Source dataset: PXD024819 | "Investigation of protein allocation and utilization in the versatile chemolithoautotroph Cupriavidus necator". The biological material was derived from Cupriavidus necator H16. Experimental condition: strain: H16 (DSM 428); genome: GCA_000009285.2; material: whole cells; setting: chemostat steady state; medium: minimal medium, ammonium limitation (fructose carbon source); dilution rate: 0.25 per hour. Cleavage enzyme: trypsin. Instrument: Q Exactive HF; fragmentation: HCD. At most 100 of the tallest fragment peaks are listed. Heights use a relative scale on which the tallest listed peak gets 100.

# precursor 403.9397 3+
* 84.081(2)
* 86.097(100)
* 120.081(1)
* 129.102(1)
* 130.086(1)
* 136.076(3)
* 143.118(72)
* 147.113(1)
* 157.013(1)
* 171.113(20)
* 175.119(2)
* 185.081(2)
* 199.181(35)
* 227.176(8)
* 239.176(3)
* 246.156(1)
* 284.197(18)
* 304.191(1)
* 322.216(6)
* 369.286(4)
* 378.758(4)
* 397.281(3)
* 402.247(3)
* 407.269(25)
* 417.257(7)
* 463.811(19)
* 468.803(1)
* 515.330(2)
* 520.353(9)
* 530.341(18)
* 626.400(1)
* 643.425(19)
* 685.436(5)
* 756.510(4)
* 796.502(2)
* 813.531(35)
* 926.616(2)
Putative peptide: GLLIGLLLNRK
Match confidence: 99%
Modifications: none | Elemental formula: C56H104N16O13 | Precursor mass error: +0.3 ppm | Cleavages seen: 8 of 10 | Specificity: one end was not made by the enzyme | Order taken from the database: G1-L2, N9-R10
Fragment ions: {"84.081": "imm(K-NH3)", "86.097": "imm(L/I)", "129.102": "y1-H2O", "130.086": "y1-NH3", "143.118": "a2", "147.113": "y1", "171.113": "b2", "199.181": "int LL-CO", "227.176": "int LL", "284.197": "b3", "322.216": "y5++", "369.286": "a4", "378.758": "y6++", "397.281": "b4", "407.269": "y7++", "417.257": "y3", "463.811": "y8++", "520.353": "y9++", "530.341": "y4", "626.400": "y5-NH3", "643.425": "y5", "756.510": "y6", "796.502": "y7-NH3", "813.531": "y7", "926.616": "y8"}